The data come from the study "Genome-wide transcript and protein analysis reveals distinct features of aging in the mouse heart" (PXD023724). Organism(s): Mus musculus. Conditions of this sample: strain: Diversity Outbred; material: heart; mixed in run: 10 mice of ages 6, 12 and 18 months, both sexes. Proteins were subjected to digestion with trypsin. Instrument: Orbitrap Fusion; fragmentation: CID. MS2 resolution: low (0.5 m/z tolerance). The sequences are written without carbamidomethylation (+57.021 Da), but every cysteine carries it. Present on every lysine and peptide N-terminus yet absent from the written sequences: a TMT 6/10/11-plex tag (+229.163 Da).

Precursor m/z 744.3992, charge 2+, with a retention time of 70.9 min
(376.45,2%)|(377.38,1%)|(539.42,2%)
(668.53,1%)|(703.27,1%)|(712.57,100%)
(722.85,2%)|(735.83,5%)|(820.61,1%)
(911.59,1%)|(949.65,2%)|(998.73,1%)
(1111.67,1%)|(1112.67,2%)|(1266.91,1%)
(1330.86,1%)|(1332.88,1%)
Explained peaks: 376.45: y1; 539.42: y2; 668.53: y3; 820.61: b5; 949.65: b6; 1112.67: b7
Best match: M(+15.99)LSGWEYK
Chance of being right: 90%
Not ruled out: none
Formula: C63[13C]8H108N12[15N]2O18S
Theoretical neutral mass: 1486.7896 Da
Backbone bonds with an ion: 3 of 7
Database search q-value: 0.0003
Protein: Nebulette (Nebl, B7ZCI2)
Residues: 298-305
Protein's organism: Mus musculus
Precursor neutral mass: 1486.784 Da
Order not fixed by the main ion series: M1-W5